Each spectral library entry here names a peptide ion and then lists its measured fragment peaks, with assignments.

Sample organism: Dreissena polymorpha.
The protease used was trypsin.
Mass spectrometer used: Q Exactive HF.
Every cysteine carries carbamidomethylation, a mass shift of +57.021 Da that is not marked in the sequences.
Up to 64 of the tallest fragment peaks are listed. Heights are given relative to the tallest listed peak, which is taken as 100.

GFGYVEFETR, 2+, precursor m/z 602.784
84.045;12 (imm. E-18)
84.081;44
86.097;100
101.072;12
102.055;9 (imm. E)
104.053;4
110.072;14
112.087;4 (imm. R-17)
115.087;4
116.071;3
120.081;97 (imm. F)
127.087;20
129.102;50
129.113;3 (imm. R)
130.086;12
136.076;54 (imm. Y)
141.103;3
143.118;9
147.113;18
157.097;3
158.093;4 (y1-17)
159.077;3
159.091;4
159.113;3
171.150;3
175.119;37 (y1)
177.102;65 (a2)
187.107;3
187.144;15
193.097;21 (int GY-28)
199.180;13
201.123;13 (int VE-28)
205.098;30 (b2)
210.124;7
215.139;7
217.099;2
221.093;7 (int GY)
226.120;3
226.155;6
229.118;11 (int VE)
235.145;4
240.134;3
242.150;3
244.165;10
249.126;3 (int EF-28)
259.142;9 (y2-17)
262.118;25 (b3)
272.170;3
276.167;25 (y2)
277.118;2 (int EF)
295.143;5
320.159;4 (int GYV)
323.138;4
379.177;4
397.188;8
405.212;4 (y3)
552.279;23 (y4)
577.302;2
663.308;4 (y5-18)
681.322;39 (y5)
767.886;3
780.387;45 (y6)
943.449;10 (y7)
1000.474;39 (y8)
Probability correct: 99%

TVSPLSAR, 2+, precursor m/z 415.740
60.057;1
69.071;2
70.066;19 (imm. P)
72.081;18 (imm. V)
73.047;1
74.061;8 (a1)
84.045;6
84.081;25
86.097;84 (imm. L/I)
87.056;1
88.040;2
91.058;2
101.071;10
102.055;4
110.072;21
112.087;4 (imm. R-17)
113.071;1
120.081;11
128.107;4
129.066;2
129.102;27
130.086;4
136.076;11
143.117;4
147.112;5
155.118;2
157.097;8 (int SP-28)
157.134;1
158.092;5 (y1-17)
173.128;100 (a2)
175.119;24 (y1)
183.113;1 (b2-18)
183.149;6 (int PL-28)
185.092;6 (int SP)
197.129;7
201.123;24 (b2)
211.144;2 (int PL)
213.572;3
213.597;4
215.139;12
217.082;2
229.118;2
246.156;2 (y2)
267.110;2
272.166;17 (y5^2)
275.125;2
280.167;2 (int SPL-18)
288.157;2 (b3)
298.177;2 (int SPL)
304.161;2
315.682;2 (y6^2)
316.161;2 (y3-17)
333.187;12 (y3)
344.976;6
361.183;11
385.211;5 (b4)
446.272;13 (y4)
476.208;9
526.297;2 (y5-17)
543.325;22 (y5)
589.296;6
600.348;2
630.356;37 (y6)
643.389;2
Probability correct: 99%

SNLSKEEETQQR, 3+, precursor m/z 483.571
102.056;12 (imm. E)
110.071;22
115.051;14
129.102;100
136.077;12
147.113;14
175.119;34 (y1)
180.102;79
185.058;11 (b2-17)
202.082;36 (b2)
214.193;17
214.217;17
216.136;14
226.155;56
237.134;12
244.165;68
303.176;11 (y2)
353.224;33
398.184;18
443.216;11
451.292;19
455.291;11
469.313;51
532.287;19 (y4)
705.440;21
790.369;14 (y6)
901.409;14 (y7-18)
919.405;16 (y7)
981.566;11
Probability correct: 99%

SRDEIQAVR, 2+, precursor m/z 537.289
84.045;7 (imm. E-18)
84.081;10
86.097;23 (imm. L/I)
101.071;4 (imm. Q)
110.072;4
112.087;9 (imm. R-17)
113.071;4
115.086;11
116.071;5
127.087;3
129.102;36
143.117;3 (int AV-28)
158.092;19 (y1-17)
167.055;5
171.112;3 (int AV)
175.119;100 (y1)
185.091;4
209.104;4
211.145;3
213.517;13
227.114;32 (b2-17)
244.140;10 (b2)
245.077;3 (int DE)
253.165;28
257.161;10 (y2-17)
262.151;14
270.191;9
274.188;4 (y2)
287.183;5
299.062;14
300.062;17
303.213;21
328.199;4 (y3-17)
342.141;4 (b3-17)
345.224;9 (y3)
359.166;11 (b3)
365.181;8 (b6^2)
400.698;5 (b7^2)
403.235;8
416.042;8
460.214;4 (a4)
471.185;9 (b4-17)
473.284;20 (y4)
485.260;13 (y8-17^2)
488.206;19 (b4)
522.284;8
528.288;4
528.778;11 (parent-17^2)
529.311;7
586.365;24 (y5)
601.292;15 (b5)
701.357;5 (a6)
715.411;22 (y6)
729.349;17 (b6)
772.409;23
773.395;4
783.359;4 (b7-17)
800.387;33 (b7)
805.458;27
812.430;4 (y7-18)
830.434;42 (y7)
845.423;4
871.459;23
899.465;13
Probability correct: 99%

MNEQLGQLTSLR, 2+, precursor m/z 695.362
101.071;8 (imm. Q)
102.056;5 (imm. E)
104.053;38 (imm. M)
110.072;15
120.081;20
127.087;2
129.066;3
129.102;13
130.086;3
133.043;13
136.076;21
147.113;5
158.093;4 (y1-17)
171.112;3 (int LG)
173.129;23 (int SL-28)
175.119;28 (y1)
183.113;5 (int SL-18)
201.069;9
201.123;18 (int SL)
213.469;7
216.098;4 (int NE-28)
226.082;5 (int NE-18)
227.103;5
229.065;11 (b2-17)
229.118;5
234.145;3
240.098;9 (int EQ-18)
242.150;3 (int QL)
244.094;15 (int NE)
246.091;35 (b2)
258.108;10 (int EQ)
270.145;3
278.114;7
280.111;5
288.203;5 (y2)
299.172;4 (int QLG)
322.188;2
354.139;2 (int NEQ-18)
357.176;2
358.106;10 (b3-17)
372.150;10 (int NEQ)
375.134;23 (b3)
375.234;16 (y3)
392.159;7
410.204;3
476.283;17 (y4)
486.166;7 (b4-17)
503.192;7 (b4)
589.368;17 (y5)
605.340;6
717.427;10 (y6)
757.418;8 (y7-17)
764.410;21
774.447;100 (y7)
783.349;2 (b7-18)
784.349;3 (b7-18 iso1)
887.531;58 (y8)
998.564;6 (y9-17)
1015.587;24 (y9)
1127.614;3 (y10-17)
1135.587;4
1144.627;16 (y10)
1258.677;4 (y11)
1269.639;6
Probability correct: 99%